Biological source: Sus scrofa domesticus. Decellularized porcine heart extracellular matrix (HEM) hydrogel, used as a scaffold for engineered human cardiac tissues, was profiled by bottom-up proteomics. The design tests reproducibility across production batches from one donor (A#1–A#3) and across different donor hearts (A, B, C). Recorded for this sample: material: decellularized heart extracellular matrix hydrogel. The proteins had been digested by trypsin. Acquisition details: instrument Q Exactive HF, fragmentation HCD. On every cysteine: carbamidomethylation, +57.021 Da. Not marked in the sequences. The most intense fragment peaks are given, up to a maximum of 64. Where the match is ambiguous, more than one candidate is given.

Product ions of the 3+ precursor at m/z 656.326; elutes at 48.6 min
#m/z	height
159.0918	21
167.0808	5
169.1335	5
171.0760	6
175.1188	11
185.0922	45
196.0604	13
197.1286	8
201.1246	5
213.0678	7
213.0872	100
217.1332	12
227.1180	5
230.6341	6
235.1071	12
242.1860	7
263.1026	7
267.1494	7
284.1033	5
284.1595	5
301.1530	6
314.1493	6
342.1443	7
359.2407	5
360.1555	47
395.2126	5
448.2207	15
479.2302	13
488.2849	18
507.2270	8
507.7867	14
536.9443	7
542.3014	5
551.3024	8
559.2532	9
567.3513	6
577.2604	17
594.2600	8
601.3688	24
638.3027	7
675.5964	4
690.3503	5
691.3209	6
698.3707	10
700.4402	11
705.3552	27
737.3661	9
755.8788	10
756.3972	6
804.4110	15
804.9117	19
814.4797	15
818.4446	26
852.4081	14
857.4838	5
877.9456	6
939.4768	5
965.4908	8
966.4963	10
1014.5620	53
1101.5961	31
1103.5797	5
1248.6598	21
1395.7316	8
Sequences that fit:
#1 DPFPDFFSPVLKEFD(-h2o)GK, probability 85%
Modified residues: dehydration on D15
Calculated mass: 1965.9513 Da
Intensity explained: 67%
Cleavages seen: 12 of 16
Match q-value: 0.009
What each peak is: b2 (213.0872), y9 (1014.5620), b3 (360.1555), a2 (185.0922), y10 (1101.5961), y6 (705.3552), y7 (818.4446), y11 (1248.6598), y14^2 iso1 (804.9117), y5 (577.2604), y14^2 (804.4110), y4 (448.2207), y9^2 (507.7867), int(FFSP) (479.2302), int(FS) (235.1071), y12^2 (698.3707), y13^2 (755.8788), y5-18 (559.2532), y12 (1395.7316), int(PV) (197.1286), y10^2 (551.3024), int(PDFFS) (594.2600), int(FPDF) (507.2270), b3-18 (342.1443), int(LK) (242.1860), int(DF) (263.1026), y3 (301.1530), y15^2 (877.9456), int(PVLKE) (567.3513), int(PV-28) (169.1335), y10-18^2 (542.3014), int(SPV) (284.1595)